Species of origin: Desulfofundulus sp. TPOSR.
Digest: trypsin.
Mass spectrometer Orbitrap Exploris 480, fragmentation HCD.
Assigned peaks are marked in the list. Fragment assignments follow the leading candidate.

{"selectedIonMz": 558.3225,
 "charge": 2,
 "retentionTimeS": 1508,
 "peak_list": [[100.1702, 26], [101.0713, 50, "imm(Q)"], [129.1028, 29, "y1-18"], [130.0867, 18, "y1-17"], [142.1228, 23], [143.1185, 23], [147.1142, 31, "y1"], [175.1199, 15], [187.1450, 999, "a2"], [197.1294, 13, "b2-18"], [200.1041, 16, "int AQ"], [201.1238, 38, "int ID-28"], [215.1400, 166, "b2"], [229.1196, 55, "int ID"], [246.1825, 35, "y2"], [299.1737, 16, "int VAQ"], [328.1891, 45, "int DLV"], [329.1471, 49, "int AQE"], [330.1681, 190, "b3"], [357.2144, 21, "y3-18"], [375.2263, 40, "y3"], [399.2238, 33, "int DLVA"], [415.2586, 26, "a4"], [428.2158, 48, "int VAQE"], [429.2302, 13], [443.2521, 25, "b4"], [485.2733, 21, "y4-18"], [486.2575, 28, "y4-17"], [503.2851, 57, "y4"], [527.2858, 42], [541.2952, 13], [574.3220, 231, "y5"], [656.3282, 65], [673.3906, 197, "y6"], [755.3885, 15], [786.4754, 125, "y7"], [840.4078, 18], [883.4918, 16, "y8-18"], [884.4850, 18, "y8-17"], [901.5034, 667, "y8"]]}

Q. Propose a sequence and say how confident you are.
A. TIDLVAQEVK
Reliability: 99%

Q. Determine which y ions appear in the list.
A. y1, y2, y3, y4, y5, y6, y7 and y8.

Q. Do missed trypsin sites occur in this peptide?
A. No, none.

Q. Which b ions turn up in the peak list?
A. b2, b3 and b4.